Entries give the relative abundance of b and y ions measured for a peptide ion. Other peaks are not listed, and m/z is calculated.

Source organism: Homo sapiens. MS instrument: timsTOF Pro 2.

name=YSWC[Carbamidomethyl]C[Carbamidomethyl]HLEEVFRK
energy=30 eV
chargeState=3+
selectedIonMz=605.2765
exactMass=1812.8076
m/e | intensity | Ion
--- | --- | ---
303.21 | 45 | y(2)+
450.28 | 100 | y(3)+
529.29 | 69 | y(8)++
549.35 | 33 | y(4)+
609.31 | 55 | y(9)++
689.32 | 55 | y(10)++
782.36 | 84 | y(11)++
807.44 | 28 | y(6)+
825.88 | 83 | y(12)++
920.52 | 16 | y(7)+
1057.58 | 15 | y(8)+
1217.61 | 31 | y(9)+

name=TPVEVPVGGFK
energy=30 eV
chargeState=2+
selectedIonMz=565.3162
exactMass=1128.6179
m/e | intensity | Ion
--- | --- | ---
294.18 | 23 | y(2)+
298.18 | 13 | b(3)+
351.20 | 13 | y(3)+
408.22 | 48 | y(4)+
427.22 | 47 | b(4)+
507.29 | 37 | y(5)+
526.29 | 41 | b(5)+
604.35 | 100 | y(6)+
703.41 | 31 | y(7)+
779.43 | 6 | b(8)+
832.46 | 65 | y(8)+
836.45 | 22 | b(9)+
931.52 | 29 | y(9)+

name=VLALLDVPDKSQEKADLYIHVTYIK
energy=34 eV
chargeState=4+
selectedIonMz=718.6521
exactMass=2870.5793
m/e | intensity | Ion
--- | --- | ---
284.20 | 61 | b(3)+
423.26 | 22 | y(3)+
524.31 | 79 | y(4)+
623.38 | 50 | y(5)+
668.37 | 100 | y(11)++
724.46 | 26 | b(7)+
760.44 | 75 | y(6)+
873.52 | 12 | y(7)+
904.48 | 51 | y(15)++
968.53 | 24 | y(16)++
1026.04 | 46 | y(17)++
1036.58 | 36 | y(8)+
1074.57 | 83 | y(18)++
1149.67 | 24 | y(9)+
1151.67 | 11 | b(11)+
1264.69 | 28 | y(10)+

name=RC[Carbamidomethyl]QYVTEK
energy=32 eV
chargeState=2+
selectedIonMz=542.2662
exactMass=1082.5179
m/e | intensity | Ion
--- | --- | ---
276.16 | 52 | y(2)+
377.20 | 65 | y(3)+
445.20 | 62 | b(3)+
608.26 | 100 | b(4)+
639.33 | 60 | y(5)+
707.33 | 58 | b(5)+
808.38 | 21 | b(6)+
937.42 | 30 | b(7)+

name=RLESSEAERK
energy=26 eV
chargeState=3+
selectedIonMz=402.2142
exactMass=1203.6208
m/e | intensity | Ion
--- | --- | ---
270.19 | 37 | b(2)+
303.21 | 42 | y(2)+
387.19 | 22 | b(7)++
399.24 | 45 | b(3)+
432.26 | 67 | y(3)+
486.27 | 100 | b(4)+
503.29 | 62 | y(4)+
573.30 | 98 | b(5)+
632.34 | 24 | y(5)+
702.34 | 40 | b(6)+
719.37 | 11 | y(6)+
773.38 | 50 | b(7)+

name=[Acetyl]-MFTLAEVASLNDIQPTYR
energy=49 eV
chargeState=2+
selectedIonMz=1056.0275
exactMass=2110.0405
m/e | intensity | Ion
--- | --- | ---
321.13 | 11 | b(2)+
338.18 | 25 | y(2)+
422.17 | 71 | b(3)+
439.23 | 17 | y(3)+
535.26 | 65 | b(4)+
536.28 | 70 | y(4)+
606.30 | 88 | b(5)+
664.34 | 100 | y(5)+
735.34 | 41 | b(6)+
777.43 | 11 | y(6)+
834.41 | 50 | b(7)+
892.45 | 6 | y(7)+
905.44 | 55 | b(8)+
992.48 | 22 | b(9)+
1006.50 | 31 | y(8)+
1105.56 | 12 | b(10)+
1119.58 | 14 | y(9)+
1206.61 | 33 | y(10)+
1277.65 | 33 | y(11)+
1376.72 | 35 | y(12)+
1505.76 | 6 | y(13)+
1576.80 | 6 | y(14)+

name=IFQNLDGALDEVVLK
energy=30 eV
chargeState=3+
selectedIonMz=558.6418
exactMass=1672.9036
m/e | intensity | Ion
--- | --- | ---
260.20 | 24 | y(2)+
389.22 | 11 | b(3)+
458.33 | 67 | y(4)+
503.26 | 56 | b(4)+
587.38 | 100 | y(5)+
702.40 | 70 | y(6)+
731.37 | 13 | b(6)+
815.49 | 11 | y(7)+
943.55 | 27 | y(9)+
972.51 | 24 | b(9)+

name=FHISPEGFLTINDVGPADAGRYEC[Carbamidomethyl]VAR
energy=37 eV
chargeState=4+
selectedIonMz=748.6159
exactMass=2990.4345
m/e | intensity | Ion
--- | --- | ---
285.13 | 51 | b(2)+
345.22 | 16 | y(3)+
398.22 | 18 | b(3)+
458.22 | 19 | b(8)++
477.23 | 5 | y(7)++
485.25 | 19 | b(4)+
505.26 | 31 | y(4)+
505.75 | 12 | y(8)++
514.76 | 20 | b(9)++
541.26 | 71 | y(9)++
565.29 | 13 | b(10)++
582.30 | 11 | b(5)+
598.78 | 19 | y(10)++
634.30 | 15 | y(11)++
634.30 | 5 | y(5)+
682.82 | 39 | y(12)++
711.33 | 100 | y(13)++
711.35 | 29 | b(6)+
760.87 | 41 | y(14)++
768.37 | 19 | b(7)+
818.38 | 25 | y(15)++
875.40 | 49 | y(16)++
915.44 | 43 | b(8)+
931.94 | 30 | y(17)++
982.47 | 21 | y(18)++
1010.48 | 5 | y(8)+
1028.52 | 15 | b(9)+
1081.52 | 10 | y(9)+
1112.54 | 15 | y(20)++
1129.57 | 18 | b(10)+

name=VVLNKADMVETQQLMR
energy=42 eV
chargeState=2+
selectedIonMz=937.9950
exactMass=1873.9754
m/e | intensity | Ion
--- | --- | ---
306.16 | 13 | y(2)+
312.23 | 56 | b(3)+
419.24 | 16 | y(3)+
426.27 | 15 | b(4)+
547.30 | 48 | y(4)+
554.37 | 75 | b(5)+
625.40 | 31 | b(6)+
675.36 | 81 | y(5)+
740.43 | 43 | b(7)+
776.41 | 76 | y(6)+
871.47 | 36 | b(8)+
905.45 | 81 | y(7)+
970.54 | 27 | b(9)+
1004.52 | 15 | y(8)+
1099.58 | 80 | b(10)+
1135.56 | 93 | y(9)+
1250.59 | 100 | y(10)+
1321.62 | 17 | y(11)+
1449.72 | 31 | y(12)+
1563.76 | 16 | y(13)+